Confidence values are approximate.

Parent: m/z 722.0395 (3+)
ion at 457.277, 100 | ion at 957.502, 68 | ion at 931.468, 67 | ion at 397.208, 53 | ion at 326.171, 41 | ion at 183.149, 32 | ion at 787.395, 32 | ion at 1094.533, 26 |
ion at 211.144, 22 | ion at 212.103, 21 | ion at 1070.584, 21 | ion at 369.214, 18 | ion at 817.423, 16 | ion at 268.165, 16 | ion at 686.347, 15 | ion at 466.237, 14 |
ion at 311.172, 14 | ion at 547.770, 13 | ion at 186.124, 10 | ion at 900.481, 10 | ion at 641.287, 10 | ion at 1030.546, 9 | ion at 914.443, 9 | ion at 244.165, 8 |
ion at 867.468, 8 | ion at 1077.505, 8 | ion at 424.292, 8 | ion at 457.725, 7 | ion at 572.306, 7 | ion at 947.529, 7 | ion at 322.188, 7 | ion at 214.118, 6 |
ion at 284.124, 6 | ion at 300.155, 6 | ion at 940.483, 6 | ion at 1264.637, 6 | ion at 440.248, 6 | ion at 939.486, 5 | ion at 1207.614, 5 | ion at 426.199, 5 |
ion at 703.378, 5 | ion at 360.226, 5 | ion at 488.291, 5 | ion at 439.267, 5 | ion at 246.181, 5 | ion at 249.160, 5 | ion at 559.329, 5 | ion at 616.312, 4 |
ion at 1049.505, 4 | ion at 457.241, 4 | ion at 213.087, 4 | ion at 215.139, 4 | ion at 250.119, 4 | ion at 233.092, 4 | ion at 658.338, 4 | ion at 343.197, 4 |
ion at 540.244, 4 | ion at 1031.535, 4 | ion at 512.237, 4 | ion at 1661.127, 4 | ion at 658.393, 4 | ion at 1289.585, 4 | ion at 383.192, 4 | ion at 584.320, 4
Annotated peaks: 246.181 [y2 +VK], 360.226 [y3 +N], 457.277 [y4 +P], 572.306 [y5 +D], 686.347 [y6 +N], 787.395 [y7 +T], 900.481 [y8 +L], 957.502 [y9 +G], 1070.584 [y10 +L], 488.291 [b4], 559.329 [b5 +A], 703.378 [b7 +GS], 817.423 [b8 +N], 931.468 [b9 +N], 466.237 [b9++], 1094.533 [b10 +Y], 547.770 [b10++], 1207.614 [b11 +L], 1264.637 [b12 +G], 343.197 [y3-NH3], 439.267 [y4-H2O], 440.248 [y4-NH3], 939.486 [y9-H2O], 940.483 [y9-NH3], 424.292 [b4-CH4SO], 867.468 [b9-CH4SO], 914.443 [b9-NH3], 457.725 [b9-NH3++], 1077.505 [b10-NH3], 186.124 [int NV-CO], 212.103 [int PN], 213.087 [int DP], 214.118 [int NV], 215.139 [int LT], 311.172 [int PNV], 426.199 [int DPNV]
Shortlist:
1. KLVM[+15.9949]AGSNNYLGLTNDPNVK: 0.99
Formula: C93H154N26O31S
Matched intensity: 65%
Bond coverage: 14 of 19
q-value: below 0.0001
Precursor neutral mass: 2163.097 Da
Order taken from the database: K1-M4, G6-S7, V19-K20

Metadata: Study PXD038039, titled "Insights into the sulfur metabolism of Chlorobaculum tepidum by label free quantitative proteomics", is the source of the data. This one is from Chlorobaculum tepidum TLS. Proteolysis: trypsin. Precursors were fragmented using HCD.